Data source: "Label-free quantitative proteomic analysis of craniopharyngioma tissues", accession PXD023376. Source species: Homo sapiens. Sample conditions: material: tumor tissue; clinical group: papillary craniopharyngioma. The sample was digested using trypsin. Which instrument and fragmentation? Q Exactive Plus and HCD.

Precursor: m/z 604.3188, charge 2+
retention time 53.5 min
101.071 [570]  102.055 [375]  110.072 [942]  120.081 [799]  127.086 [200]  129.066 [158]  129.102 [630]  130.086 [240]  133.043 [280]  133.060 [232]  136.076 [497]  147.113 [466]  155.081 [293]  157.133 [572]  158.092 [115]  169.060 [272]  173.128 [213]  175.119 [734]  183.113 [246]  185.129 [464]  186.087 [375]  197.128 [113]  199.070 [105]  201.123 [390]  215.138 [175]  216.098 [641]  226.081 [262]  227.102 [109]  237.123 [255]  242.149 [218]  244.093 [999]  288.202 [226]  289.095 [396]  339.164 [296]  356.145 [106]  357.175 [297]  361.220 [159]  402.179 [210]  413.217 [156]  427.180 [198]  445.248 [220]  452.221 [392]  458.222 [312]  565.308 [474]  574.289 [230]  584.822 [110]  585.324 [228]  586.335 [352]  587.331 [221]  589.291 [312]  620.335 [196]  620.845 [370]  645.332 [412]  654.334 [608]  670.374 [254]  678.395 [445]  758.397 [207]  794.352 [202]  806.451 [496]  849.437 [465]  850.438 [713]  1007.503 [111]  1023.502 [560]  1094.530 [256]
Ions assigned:
175.119	y1
452.221	y3
565.308	y4
678.395	y5
806.451	y6
1023.502	y8
1094.530	y9
185.129	b2
242.149	b3
402.179	b4
158.092	y1-NH3
157.133	a2
289.095	internal AGC[+57.0215]
101.071	Q immonium
133.043	C(cam) immonium
136.076	Y immonium
Proposed sequence: LAGC[+57.0215]QIINYR, probability 0.99
PTMs: carbamidomethylation on C4
Precursor mass error: +4.2 ppm
From protein: Clathrin heavy chain 1 (CLTC, Q00610)